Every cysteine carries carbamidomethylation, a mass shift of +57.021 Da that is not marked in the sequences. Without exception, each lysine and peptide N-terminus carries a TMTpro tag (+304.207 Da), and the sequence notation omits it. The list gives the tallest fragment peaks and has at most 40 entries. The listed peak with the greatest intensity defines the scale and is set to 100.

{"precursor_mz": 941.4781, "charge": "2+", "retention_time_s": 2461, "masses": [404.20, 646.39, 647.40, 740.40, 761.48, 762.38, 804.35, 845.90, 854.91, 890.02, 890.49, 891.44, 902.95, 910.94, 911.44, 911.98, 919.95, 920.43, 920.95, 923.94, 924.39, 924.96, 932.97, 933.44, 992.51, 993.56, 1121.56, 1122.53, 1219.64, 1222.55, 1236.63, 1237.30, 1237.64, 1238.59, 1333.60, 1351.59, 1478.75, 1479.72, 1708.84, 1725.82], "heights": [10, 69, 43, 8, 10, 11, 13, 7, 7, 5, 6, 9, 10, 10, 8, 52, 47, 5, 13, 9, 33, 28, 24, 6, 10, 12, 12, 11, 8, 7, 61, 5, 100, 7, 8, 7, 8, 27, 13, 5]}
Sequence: ARETTEEDLEQTR
Probability correct: 99%
Close rivals: n/a
Mods: only the fixed ones | Chemical formula: C70[13C]7H129N21[15N]2O31 | Share of listed intensity explained: 32% | Bond coverage: 7 of 12 | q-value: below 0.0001
Fragment annotation:
- 404.20: y3
- 646.39: y5
- 761.48: y6
- 762.38: b4
- 804.35: b11^2
- 854.91: b12^2
- 890.49: y7
- 933.44: prec-NH3^2
- 992.51: b6
- 1121.56: b7
- 1219.64: b8-NH3
- 1236.63: b8
- 1333.60: y11-NH3
- 1478.75: b10

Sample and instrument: The origin of the sample is Streptomyces formicae. Recorded for this sample: material: whole-cell biomass; medium: SFM agar; time: 5 days growth. Proteolysis: trypsin. Recorded with CID fragmentation (instrument: Orbitrap Eclipse). Fragment tolerance: 0.5 m/z.